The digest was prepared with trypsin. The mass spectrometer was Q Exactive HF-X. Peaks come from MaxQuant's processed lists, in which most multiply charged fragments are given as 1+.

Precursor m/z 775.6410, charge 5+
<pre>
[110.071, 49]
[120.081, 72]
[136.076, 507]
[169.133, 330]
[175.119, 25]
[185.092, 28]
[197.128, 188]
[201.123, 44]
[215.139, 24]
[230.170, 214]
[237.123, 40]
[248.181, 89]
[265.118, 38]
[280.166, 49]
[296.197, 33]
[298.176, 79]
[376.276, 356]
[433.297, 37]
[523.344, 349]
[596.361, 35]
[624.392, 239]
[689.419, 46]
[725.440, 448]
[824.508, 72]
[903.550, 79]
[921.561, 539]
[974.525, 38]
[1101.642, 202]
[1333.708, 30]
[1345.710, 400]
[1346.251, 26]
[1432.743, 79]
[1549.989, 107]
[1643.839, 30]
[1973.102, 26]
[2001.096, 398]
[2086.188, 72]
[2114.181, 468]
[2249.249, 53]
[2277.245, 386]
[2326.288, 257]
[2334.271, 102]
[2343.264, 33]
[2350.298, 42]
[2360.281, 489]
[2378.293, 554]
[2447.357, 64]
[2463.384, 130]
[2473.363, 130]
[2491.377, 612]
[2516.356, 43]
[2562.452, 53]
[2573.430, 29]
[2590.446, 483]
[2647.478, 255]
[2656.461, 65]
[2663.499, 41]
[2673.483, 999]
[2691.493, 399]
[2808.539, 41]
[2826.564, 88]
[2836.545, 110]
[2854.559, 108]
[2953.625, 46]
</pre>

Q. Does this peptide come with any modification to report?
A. Yes. Reportable: a TMT 6/10/11-plex tag on the N-terminus, a TMT 6/10/11-plex tag on K1, a TMT 6/10/11-plex tag on K11 and a TMT 6/10/11-plex tag on K25.

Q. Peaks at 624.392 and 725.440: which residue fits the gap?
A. The gap equals 101.048 and corresponds to threonine (T), which has a residue mass of 101.048.

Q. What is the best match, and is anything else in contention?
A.
1. [TMT6plex]-K[TMT6plex]RNEDEDSPNK[TMT6plex]LYTLVTYVPVTTFK[TMT6plex], very strong, 99%

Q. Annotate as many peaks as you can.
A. 120.081 imm. F; 136.076 imm. Y; 169.133 int(VP-CO); 185.092 int(SP); 197.128 int(VP); 201.123 int(VT); 215.139 int(TL); 230.170 whole tag; 237.123 int(YT-CO); 265.118 int(YT); 280.166 int(PVT-H2O); 296.197 int(VPV); 298.176 int(PVT); 376.276 y1+; 523.344 y2+; 624.392 y3+; 725.440 y4+; 824.508 y5+; 903.550 y6-H2O+; 921.561 y6+; 1101.642 b5+; 1345.710 b7+; 1346.251 b17++; 1432.743 b8+; 1643.839 b10+; 1973.102 a11+; 2001.096 b11+; 2086.188 a12+; 2114.181 b12+; 2249.249 a13+; 2277.245 b13+; 2350.298 a14+; 2360.281 b14-H2O+; 2378.293 b14+; 2463.384 a15+; 2473.363 b15-H2O+; 2491.377 b15+; 2562.452 a16+; 2573.430 b16-NH3+; 2590.446 b16+; 2663.499 a17+; 2673.483 b17-H2O+; 2691.493 b17+; 2826.564 a18+; 2836.545 b18-H2O+; 2854.559 b18+; 2953.625 b19+

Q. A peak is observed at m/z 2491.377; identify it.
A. What appears at m/z 2491.377 is b15+, namely the first 15 residues (KRNEDEDSPNKLYTL), charge 1+.

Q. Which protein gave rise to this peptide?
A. Large ribosomal subunit protein eL31 (RPL31, P62899), residues 91 to 115.

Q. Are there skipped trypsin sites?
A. Cleavage was missed after K1, R2 and K11, for a total of 3.